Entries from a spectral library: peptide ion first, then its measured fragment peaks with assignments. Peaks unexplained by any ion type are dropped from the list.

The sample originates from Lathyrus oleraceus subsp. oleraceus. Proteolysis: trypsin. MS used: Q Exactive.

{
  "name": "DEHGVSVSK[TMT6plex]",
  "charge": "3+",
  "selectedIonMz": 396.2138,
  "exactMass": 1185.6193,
  "ions": {"110.07": [272, "Imm-H"], "167.09": [22, "int. HG-CO"], "195.09": [129, "int. HG"], "217.08": [19, "a2+"], "223.15": [16, "y2-H2O++"], "230.17": [181, "cleaved tag"], "232.16": [21, "y2++"], "249.10": [80, "int. EH-H2O"], "267.11": [70, "int. EH"], "294.16": [31, "int. HGV"], "306.12": [22, "int. EHG-H2O"], "324.13": [44, "int. EHG"], "364.12": [133, "b3-H2O+"], "376.28": [555, "y1+"], "381.19": [34, "int. HGVS"], "382.14": [236, "b3+"], "411.16": [47, "a4+"], "421.15": [37, "b4-H2O+"], "439.16": [343, "b4+"], "445.30": [22, "y2-H2O+"], "463.31": [999, "y2+"], "510.23": [91, "a5+"], "538.23": [125, "b5+"], "562.38": [19, "y3+"], "607.25": [164, "b6-H2O+"], "625.26": [55, "b6+"]}
}
Conf.: 99%

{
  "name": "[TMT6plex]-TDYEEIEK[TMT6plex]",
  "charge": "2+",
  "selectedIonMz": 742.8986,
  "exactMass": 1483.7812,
  "ions": {"136.08": [80, "Imm-Y"], "230.17": [999, "cleaved tag"], "303.22": [112, "a1+"], "331.22": [109, "b1+"], "376.28": [402, "y1+"], "408.14": [25, "int. DYE"], "422.15": [53, "int. YEE"], "446.24": [818, "b2+"], "487.31": [29, "y2-H2O+"], "505.32": [263, "y2+"], "537.18": [38, "int. DYEE"], "581.31": [100, "a3+"], "609.31": [169, "b3+"], "618.40": [187, "y3+"], "710.36": [165, "a4+"], "729.44": [24, "y4-H2O+"], "738.35": [379, "b4+"], "747.44": [143, "y4+"], "839.40": [226, "a5+"], "849.38": [33, "b5-H2O+"], "867.39": [640, "b5+"], "876.49": [76, "y5+"], "952.48": [74, "a6+"], "980.48": [186, "b6+"], "1039.55": [148, "y6+"], "1109.52": [171, "b7+"], "1154.58": [89, "y7+"], "1484.79": [652, "precursor+"]}
}
Conf.: 99%

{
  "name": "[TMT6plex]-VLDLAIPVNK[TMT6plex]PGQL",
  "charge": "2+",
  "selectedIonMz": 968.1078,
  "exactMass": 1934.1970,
  "ions": {"230.17": [999, "cleaved tag"], "283.14": [50, "int. PGQ"], "300.15": [33, "y3-NH3+"], "301.24": [195, "a1+"], "311.17": [27, "int. PVN"], "329.24": [232, "b1+"], "413.24": [33, "int. LDLA"], "442.32": [110, "b2+"], "557.35": [762, "b3+"], "642.44": [34, "a4+"], "668.43": [188, "int. PVNK[TMT6plex]"], "670.43": [353, "b4+"], "713.48": [50, "a5+"], "741.47": [627, "b5+"], "771.50": [48, "y5+"], "826.56": [43, "a6+"], "854.55": [194, "b6+"], "885.54": [44, "y6+"], "1081.66": [154, "y8+"]}
}
Conf.: 98%

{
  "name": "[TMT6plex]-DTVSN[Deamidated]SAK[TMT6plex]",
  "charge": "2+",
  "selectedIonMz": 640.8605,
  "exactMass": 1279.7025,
  "ions": {"230.17": [840, "cleaved tag"], "345.20": [484, "b1+"], "376.28": [329, "y1+"], "418.25": [176, "a2+"], "428.23": [34, "b2-H2O+"], "446.25": [474, "b2+"], "447.31": [132, "y2+"], "517.32": [175, "a3+"], "534.35": [964, "y3+"], "545.31": [273, "b3+"], "604.35": [44, "a4+"], "614.33": [77, "b4-H2O+"], "631.85": [87, "precursor-H2O++"], "632.35": [205, "b4+"], "649.37": [248, "y4+"], "729.36": [62, "b5-H2O+"], "736.40": [278, "y5+"], "747.37": [741, "b5+"], "806.41": [33, "a6+"], "816.39": [29, "b6-H2O+"], "834.40": [91, "b6+"], "835.48": [32, "y6+"], "905.44": [44, "b7+"], "936.52": [83, "y7+"], "1280.71": [999, "precursor+"]}
}
Conf.: 99%

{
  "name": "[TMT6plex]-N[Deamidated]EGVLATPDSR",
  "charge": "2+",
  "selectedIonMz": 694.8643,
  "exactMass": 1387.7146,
  "ions": {"112.09": [34, "Imm-R-NH3"], "158.09": [87, "y1-NH3+"], "175.12": [163, "y1+"], "187.07": [15, "int. EG"], "213.09": [61, "int. PD"], "230.17": [272, "cleaved tag"], "244.14": [35, "y2-H2O+"], "245.12": [95, "y2-NH3+"], "262.15": [999, "y2+"], "286.14": [21, "int. EGV"], "300.12": [25, "int. PDS"], "345.20": [563, "b1+"], "360.15": [21, "y3-NH3+"], "474.23": [86, "b2+"], "503.27": [15, "a3+"], "531.26": [120, "b3+"], "558.25": [22, "y5-NH3+"], "575.28": [18, "y5+"], "602.33": [161, "a4+"], "630.33": [256, "b4+"], "646.31": [29, "y6+"], "715.42": [32, "a5+"], "743.41": [170, "b5+"], "759.40": [22, "y7+"], "786.46": [19, "a6+"], "814.45": [155, "b6+"], "897.49": [23, "b7-H2O+"], "915.49": [119, "b7+"], "1026.52": [43, "y10-H2O+"], "1044.53": [207, "y10+"], "1127.58": [65, "b9+"], "1388.72": [165, "precursor+"]}
}
Conf.: 99%